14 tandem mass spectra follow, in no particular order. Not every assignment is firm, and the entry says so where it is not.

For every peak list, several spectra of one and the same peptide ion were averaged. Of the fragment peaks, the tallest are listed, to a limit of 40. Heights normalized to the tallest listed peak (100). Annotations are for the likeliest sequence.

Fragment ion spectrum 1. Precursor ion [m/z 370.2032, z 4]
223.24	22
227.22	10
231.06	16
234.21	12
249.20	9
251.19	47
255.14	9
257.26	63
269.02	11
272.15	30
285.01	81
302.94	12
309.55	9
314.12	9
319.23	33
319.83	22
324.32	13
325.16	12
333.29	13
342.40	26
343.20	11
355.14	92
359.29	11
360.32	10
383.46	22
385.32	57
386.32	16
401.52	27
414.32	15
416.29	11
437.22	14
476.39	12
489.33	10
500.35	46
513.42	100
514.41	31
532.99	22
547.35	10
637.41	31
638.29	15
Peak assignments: y(2) +PR at 272.15; y(3) +L at 385.32; y(4) +D at 500.35; y(5) +H at 637.41; y(5)++ at 319.23; y(6)++ +K at 383.46; y(8)++ +AD at 476.39; y(9)++ +L at 532.99; b(3) +YLH at 414.32; b(9)++ at 547.35; a(2) at 249.20; y(5) 13C at 638.29
Hits:
1. YLHLADKHDLPR: 0.99

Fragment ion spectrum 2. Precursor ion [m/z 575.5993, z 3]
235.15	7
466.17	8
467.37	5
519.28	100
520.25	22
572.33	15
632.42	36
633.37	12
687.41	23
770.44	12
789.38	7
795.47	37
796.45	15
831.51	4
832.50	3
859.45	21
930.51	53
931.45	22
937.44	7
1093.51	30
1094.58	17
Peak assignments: y(5) at 519.28; y(7) +YI at 795.47; y(9) +AA at 937.44; b(5) at 572.33; b(6) +N(deam) at 687.41; b(8) +TA at 859.45; b(9) +A at 930.51; b(9)++ at 466.17; b(10) +Y at 1093.51; b(7)-H2O at 770.44; a(8) at 831.51; y(6) or b(12)++ at 632.42; y(5) 13C at 520.25; y(7) 13C at 796.45; b(9) 13C at 931.45; b(10) 13C at 1094.58
Hits:
1. RTDAQN(deam)TAAYIGN(deam)GDR: 0.90

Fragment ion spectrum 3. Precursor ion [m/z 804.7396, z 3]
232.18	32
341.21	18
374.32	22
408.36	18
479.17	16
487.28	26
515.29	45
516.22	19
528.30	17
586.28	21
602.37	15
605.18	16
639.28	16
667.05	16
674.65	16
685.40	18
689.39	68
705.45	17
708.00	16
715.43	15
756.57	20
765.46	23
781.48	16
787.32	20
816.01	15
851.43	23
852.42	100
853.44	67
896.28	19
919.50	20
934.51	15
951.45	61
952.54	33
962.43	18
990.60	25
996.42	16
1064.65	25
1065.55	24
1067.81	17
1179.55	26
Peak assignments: y(2) +GR at 232.18; y(4) +AA at 374.32; y(6) +DL at 602.37; y(7) +S at 689.39; y(8) +Y at 852.42; y(9) +V at 951.45; y(10) +L at 1064.65; y(11) +D at 1179.55; b(6) at 586.28; b(7) +V at 685.40; b(8) +A at 756.57; b(9) +Y at 919.50; b(10) +A at 990.60; y(9)-NH3 at 934.51; y(5) or b(5) at 487.28; y(8) 13C at 853.44; y(9) 13C at 952.54
Hits:
1. SKGVDVVAYAN(deam)QDLVYSDLAAGR: 0.99

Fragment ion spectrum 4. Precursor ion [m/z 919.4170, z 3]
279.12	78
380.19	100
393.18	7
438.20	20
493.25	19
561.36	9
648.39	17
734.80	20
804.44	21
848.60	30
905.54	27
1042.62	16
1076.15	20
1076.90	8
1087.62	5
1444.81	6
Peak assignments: y(6) at 648.39; y(8) +GV at 804.44; y(9) +T at 905.54; y(10) +H at 1042.62; y(14) at 1444.81; y(20)++ at 1076.15; b(2) +YD at 279.12; b(3) +T at 380.19; b(4) +I at 493.25; y(17)-H2O++ or b(15)-H2O++ at 848.60
Hits:
1. YDTIIC(cam)NYPN(deam)GDMVGHTGVMEAAVK: 0.75
2. YDTIIC(cam)N(deam)YPNGDMVGHTGVMEAAVK: 0.15
The site of the modification is ambiguous.

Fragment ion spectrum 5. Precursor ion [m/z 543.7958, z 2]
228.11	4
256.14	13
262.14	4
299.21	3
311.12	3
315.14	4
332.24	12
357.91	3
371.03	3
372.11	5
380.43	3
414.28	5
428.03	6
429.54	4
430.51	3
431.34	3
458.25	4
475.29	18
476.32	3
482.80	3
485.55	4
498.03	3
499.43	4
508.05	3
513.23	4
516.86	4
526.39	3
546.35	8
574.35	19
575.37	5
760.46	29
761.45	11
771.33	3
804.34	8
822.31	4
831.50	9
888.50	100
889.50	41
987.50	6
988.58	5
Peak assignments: y(3) +WNR at 475.29; y(4) +V at 574.35; y(5) +W at 760.46; y(6) +A at 831.50; y(7) +G at 888.50; y(8) +V at 987.50; b(3) +VVG at 256.14; b(5) +AW at 513.23; y(3)-NH3 at 458.25; a(4) at 299.21; y(3) 13C at 476.32; y(4) 13C at 575.37; y(5) 13C at 761.45; y(7) 13C at 889.50
Hits:
1. VVGAWVWNR: 0.99

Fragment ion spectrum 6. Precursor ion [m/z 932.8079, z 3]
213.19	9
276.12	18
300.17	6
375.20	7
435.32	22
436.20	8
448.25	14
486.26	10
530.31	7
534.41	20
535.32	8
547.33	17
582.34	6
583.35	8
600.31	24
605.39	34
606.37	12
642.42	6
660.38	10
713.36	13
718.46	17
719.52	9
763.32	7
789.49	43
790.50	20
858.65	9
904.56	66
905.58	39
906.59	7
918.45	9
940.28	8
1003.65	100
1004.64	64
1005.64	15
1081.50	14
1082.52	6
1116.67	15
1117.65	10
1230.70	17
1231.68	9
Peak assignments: y(3) +FLR at 435.32; y(4) +V at 534.41; y(5) +A at 605.39; y(6) +L at 718.46; y(7) +A at 789.49; y(8) +D at 904.56; y(9) +V at 1003.65; y(10) +I at 1116.67; y(11) +N at 1230.70; y(16)++ at 858.65; y(17)++ +Y at 940.28; b(4) at 448.25; b(5) +V at 547.33; b(6) +L at 660.38; b(8) +EE at 918.45; b(9) +Y at 1081.50; b(5)-NH3 at 530.31; b(6)-H2O at 642.42; y(3) 13C at 436.20; y(4) 13C at 535.32; y(5) 13C at 606.37; y(7) 13C at 790.50; y(8) 13C at 905.58; b(9) 13C at 1082.52; y(10) 13C at 1117.65; y(11) 13C at 1231.68
Hits:
1. TAFQVLEEYPDSGENIVDALAVFLR: 0.99

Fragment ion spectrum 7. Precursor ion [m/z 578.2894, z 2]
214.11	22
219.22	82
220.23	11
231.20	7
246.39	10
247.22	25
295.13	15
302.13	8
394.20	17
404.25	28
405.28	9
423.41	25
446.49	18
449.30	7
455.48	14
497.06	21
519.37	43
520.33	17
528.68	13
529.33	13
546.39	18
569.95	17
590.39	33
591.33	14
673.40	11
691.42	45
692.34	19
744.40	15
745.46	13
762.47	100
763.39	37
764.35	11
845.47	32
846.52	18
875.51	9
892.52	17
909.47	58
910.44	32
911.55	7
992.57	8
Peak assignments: y(4) at 404.25; y(5) +N(deam) at 519.37; y(6) +A at 590.39; y(7) +T at 691.42; y(8) +A at 762.47; y(9) +M(ox) at 909.47; y(9)++ at 455.48; b(2) +VF at 247.22; b(3) +M(ox) at 394.20; y(7)-H2O at 673.40; y(8)-H2O at 744.40; b(10)-NH3 at 992.57; a(2) at 219.22; b(9)-H2O or y(9)-NH3 at 892.52; y(4) 13C at 405.28; y(5) 13C at 520.33; y(6) 13C at 591.33; y(7) 13C at 692.34; y(8) 13C at 763.39
Hits:
1. VFM(ox)ATAN(deam)GTVK: 0.99

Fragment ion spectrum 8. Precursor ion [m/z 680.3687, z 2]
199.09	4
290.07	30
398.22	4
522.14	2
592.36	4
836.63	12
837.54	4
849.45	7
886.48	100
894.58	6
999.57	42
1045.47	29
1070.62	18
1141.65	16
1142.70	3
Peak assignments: y(8) at 886.48; y(9) +L at 999.57; y(10) +A at 1070.62; y(11) +A at 1141.65; b(3) +SMA at 290.07; y(11) 13C at 1142.70
Hits:
1. SMAALGIEVVDVR: 0.90

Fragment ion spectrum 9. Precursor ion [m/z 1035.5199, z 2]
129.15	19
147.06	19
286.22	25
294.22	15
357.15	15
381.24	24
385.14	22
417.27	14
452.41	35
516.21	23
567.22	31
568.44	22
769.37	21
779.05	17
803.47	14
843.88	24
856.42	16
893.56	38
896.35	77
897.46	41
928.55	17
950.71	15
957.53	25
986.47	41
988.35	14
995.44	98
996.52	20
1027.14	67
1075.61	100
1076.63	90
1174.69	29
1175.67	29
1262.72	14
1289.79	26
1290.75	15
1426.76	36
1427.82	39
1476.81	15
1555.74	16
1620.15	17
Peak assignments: y(1) +K at 147.06; y(2) +F at 294.22; y(3) +S at 381.24; y(4) +A at 452.41; y(5) +D at 567.22; y(10) at 1075.61; y(11) +V at 1174.69; y(12) +D at 1289.79; y(13) +H at 1426.76; y(15)++ +MQ at 843.88; y(17)++ +DV at 950.71; y(18)++ +A at 986.47; b(3) +VAD at 286.22; b(4) +V at 385.14; b(5) +M at 516.21; b(8) +QHD at 896.35; b(9) +V at 995.44; b(12) +PAV at 1262.72; y(1)-H2O at 129.15; a(4) at 357.15; b(8) 13C at 897.46; b(9) 13C at 996.52; y(12) 13C at 1290.75; y(13) 13C at 1427.82
Hits:
1. VADVMQHDVPAVQLDASFK: 0.99

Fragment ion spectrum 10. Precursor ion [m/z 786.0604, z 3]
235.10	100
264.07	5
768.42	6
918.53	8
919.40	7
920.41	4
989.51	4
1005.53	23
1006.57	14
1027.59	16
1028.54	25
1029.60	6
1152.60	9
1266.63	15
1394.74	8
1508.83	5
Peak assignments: y(8) at 918.53; y(9) +S at 1005.53; y(10) +F at 1152.60; y(11) +N at 1266.63; y(12) +Q at 1394.74; a(2) at 235.10; y(9) 13C at 1006.57
Hits:
1. YVVDDEKLQNFSVDTQLQSK: 0.90

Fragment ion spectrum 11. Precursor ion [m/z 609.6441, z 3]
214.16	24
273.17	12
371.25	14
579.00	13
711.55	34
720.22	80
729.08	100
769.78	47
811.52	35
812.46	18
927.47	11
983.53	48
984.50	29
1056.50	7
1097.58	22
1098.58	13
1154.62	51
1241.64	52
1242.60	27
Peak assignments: y(6) at 811.52; y(8) +GD at 983.53; y(9) +N at 1097.58; y(10) +G at 1154.62; y(11) +S at 1241.64; y(13)++ +NT at 729.08; b(4) at 371.25; y(6) 13C at 812.46; y(8) 13C at 984.50; y(9) 13C at 1098.58; y(11) 13C at 1242.60
Hits:
1. SAIVNTSGNGDC(cam)HIILR: 0.90

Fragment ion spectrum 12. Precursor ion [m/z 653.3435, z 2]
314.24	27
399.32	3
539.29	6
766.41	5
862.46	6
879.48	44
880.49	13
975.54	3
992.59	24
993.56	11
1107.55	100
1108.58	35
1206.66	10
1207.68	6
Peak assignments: y(7) at 879.48; y(8) +L at 992.59; y(9) +D at 1107.55; y(10) +V at 1206.66; b(3) +VVD at 314.24; y(7)-NH3 at 862.46; y(8)-NH3 at 975.54; a(4) at 399.32; y(7) 13C at 880.49; y(8) 13C at 993.56; y(9) 13C at 1108.58; y(10) 13C at 1207.68
Hits:
1. VVDLNNLTFDR: 0.90

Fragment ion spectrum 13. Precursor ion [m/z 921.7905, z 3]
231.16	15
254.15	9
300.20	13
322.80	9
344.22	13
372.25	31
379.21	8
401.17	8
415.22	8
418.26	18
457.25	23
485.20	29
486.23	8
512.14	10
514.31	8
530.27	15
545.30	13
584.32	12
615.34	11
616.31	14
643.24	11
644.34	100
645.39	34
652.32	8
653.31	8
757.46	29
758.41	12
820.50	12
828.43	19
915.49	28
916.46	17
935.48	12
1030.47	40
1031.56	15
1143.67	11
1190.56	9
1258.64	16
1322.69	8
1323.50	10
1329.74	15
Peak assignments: y(4) at 418.26; y(6) +PE at 644.34; y(6)++ at 322.80; y(7) +L at 757.46; y(7)++ at 379.21; y(8) +A at 828.43; y(9) +S at 915.49; y(10) +D at 1030.47; y(11) +L at 1143.67; y(12) +D at 1258.64; y(13) +A at 1329.74; b(2) +TE at 231.16; b(3) +L at 344.22; b(5) +EG at 530.27; b(6) +I at 643.24; y(4)-NH3 at 401.17; y(25)-H2O++ at 1322.69; b(11)-H2O at 1190.56; a(6) at 615.34; y(6) 13C at 645.39; y(7) 13C at 758.41; y(9) 13C at 916.46; y(10) 13C at 1031.56
Hits:
1. TELEGIFN(deam)DSTLLADLDSALPEGSVR: 0.99

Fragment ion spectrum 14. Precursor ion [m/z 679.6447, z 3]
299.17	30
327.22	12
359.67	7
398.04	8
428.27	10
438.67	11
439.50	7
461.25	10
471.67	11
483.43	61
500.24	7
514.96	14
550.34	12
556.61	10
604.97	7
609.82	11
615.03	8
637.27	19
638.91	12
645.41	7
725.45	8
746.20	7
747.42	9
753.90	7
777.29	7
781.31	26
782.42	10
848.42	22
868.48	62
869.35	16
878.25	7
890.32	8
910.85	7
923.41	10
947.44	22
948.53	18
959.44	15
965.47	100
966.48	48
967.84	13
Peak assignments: y(4) at 550.34; y(5) +S at 637.27; y(7) +GS at 781.31; y(8) +S at 868.48; y(9) +P at 965.47; y(9)++ at 483.43; b(2) +YY at 327.22; b(3) +T at 428.27; b(9) at 959.44; y(9)-H2O at 947.44; a(2) at 299.17; y(7) 13C at 782.42; y(8) 13C at 869.35; y(9) 13C at 966.48
Hits:
1. YYTATSSGQLPSGSSPYDR: 0.90

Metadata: Taxon: Escherichia coli. The data were collected using HCD fragmentation. Low-resolution MS/MS; allow 0.5 m/z on fragment masses.